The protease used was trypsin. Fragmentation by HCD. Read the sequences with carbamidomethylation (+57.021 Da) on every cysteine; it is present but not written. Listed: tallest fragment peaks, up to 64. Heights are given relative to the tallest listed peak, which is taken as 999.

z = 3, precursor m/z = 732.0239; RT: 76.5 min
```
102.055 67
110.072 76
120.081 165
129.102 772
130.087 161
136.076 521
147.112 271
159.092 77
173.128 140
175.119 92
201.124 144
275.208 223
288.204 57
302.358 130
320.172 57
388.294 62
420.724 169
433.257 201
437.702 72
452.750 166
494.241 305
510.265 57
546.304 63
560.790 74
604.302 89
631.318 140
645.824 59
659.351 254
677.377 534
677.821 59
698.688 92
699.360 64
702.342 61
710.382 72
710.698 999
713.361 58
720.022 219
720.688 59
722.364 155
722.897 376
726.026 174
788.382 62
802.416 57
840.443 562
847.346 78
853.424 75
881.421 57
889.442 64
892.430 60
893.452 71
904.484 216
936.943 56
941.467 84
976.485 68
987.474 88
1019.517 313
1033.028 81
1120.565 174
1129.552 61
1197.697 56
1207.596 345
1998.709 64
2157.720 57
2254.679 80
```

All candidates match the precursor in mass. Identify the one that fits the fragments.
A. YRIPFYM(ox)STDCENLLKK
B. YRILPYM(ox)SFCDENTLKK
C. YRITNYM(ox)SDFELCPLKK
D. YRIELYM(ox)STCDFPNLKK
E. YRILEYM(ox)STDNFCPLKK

YRIPFYM(ox)STDCENLLKK, option A. Matched b and y ion counts: 21 for A, 6 for B, 6 for C, 6 for D and 6 for E.

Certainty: 99%
Fragment assignments: 147.112: y1 | 275.208: y2 | 388.294: y3 | 904.484: y7 | 452.750: y7^2+ | 1019.517: y8 | 510.265: y8^2+ | 1120.565: y9 | 560.790: y9^2+ | 1207.596: y10 | 604.302: y10^2+ | 677.821: y11^2+ | 881.421: y14^2+ | 320.172: b2 | 433.257: b3 | 677.377: b5 | 840.443: b6 | 420.724: b6^2+ | 987.474: b7 | 494.241: b7^2+ | 847.346: b13^2+ | 129.102: y1-H2O | 130.087: y1-NH3 | 645.824: y11-CH4SO^2+ | 710.698: p-CH4SO^3+ | 726.026: p-H2O^3+ | 102.055: immonium E | 120.081: immonium F | 136.076: immonium Y